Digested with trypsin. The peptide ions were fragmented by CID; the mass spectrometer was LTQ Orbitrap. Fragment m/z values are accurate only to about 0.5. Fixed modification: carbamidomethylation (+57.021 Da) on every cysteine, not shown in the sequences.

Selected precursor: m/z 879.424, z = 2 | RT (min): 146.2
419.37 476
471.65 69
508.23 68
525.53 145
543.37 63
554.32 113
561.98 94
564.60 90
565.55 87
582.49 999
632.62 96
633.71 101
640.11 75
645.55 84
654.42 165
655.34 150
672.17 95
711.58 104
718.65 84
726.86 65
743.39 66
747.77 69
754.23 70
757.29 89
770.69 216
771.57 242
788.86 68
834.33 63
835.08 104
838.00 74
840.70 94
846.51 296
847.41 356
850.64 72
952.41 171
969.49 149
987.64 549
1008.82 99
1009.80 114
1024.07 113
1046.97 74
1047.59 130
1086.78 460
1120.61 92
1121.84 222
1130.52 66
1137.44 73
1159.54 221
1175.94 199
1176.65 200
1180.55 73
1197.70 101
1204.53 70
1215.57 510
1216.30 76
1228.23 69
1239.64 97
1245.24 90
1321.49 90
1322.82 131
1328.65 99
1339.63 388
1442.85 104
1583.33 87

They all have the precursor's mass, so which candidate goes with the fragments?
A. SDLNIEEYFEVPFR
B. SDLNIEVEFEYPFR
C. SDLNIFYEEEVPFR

Chosen: B (SDLNIEVEFEYPFR).

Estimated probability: 99%
Fragment assignments: 419.37 y3 | 525.53 b5-H2O | 543.37 b5 | 582.49 y4 | 654.42 b6-H2O | 711.58 y5 | 743.39 a7 | 771.57 b7 | 969.49 y7-H2O | 987.64 y7 | 1047.59 b9 | 1086.78 y8 | 1159.54 b10-NH3 | 1176.65 b10 | 1197.70 y9-H2O | 1215.57 y9 | 1322.82 b11-NH3 | 1328.65 y10 | 1339.63 b11 | 1442.85 y11